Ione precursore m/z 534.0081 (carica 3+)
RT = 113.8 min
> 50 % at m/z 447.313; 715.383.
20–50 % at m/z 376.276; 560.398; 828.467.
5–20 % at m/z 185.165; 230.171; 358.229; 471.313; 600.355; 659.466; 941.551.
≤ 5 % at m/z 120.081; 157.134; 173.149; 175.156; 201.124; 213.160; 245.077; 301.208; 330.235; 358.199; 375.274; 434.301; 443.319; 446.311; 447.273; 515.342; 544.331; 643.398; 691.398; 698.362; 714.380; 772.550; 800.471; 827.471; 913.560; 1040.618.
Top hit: (tmt)-QLEDILVLAK(tmt)
How sure: very strong
Other contenders: n/a
Calculated mass: 1599.0013 Da | Precursor error: +0.7 ppm | Intensity explained: 92% | Backbone bonds with an ion: 9 of 9 | From protein: Microtubule-actin cross-linking factor 1, isoforms 6/7 (MACF1, O94854) | Neutral mass: 1599.002 Da | Order taken from the database: none
Assigned peaks:
376.276,y1
447.313,y2
560.398,y3
659.466,y4
330.235,y4^2+
772.550,y5
443.319,y6^2+
358.229,b1
471.313,b2
600.355,b3
715.383,b4
828.467,b5
941.551,b6
1040.618,b7
698.362,b4-17
800.471,a5
913.560,a6
185.165,internal-LV-28
213.160,internal-LV
245.077,internal-ED
230.171,cleaved tag

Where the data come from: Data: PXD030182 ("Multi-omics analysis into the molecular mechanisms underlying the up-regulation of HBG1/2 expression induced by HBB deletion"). Sample species: Homo sapiens. Sample details: strain: HUDEP2; material: cells; mixed conditions: wild type and HBB knockout. Protease: trypsin. Note that the data were acquired on LTQ Orbitrap with HCD fragmentation.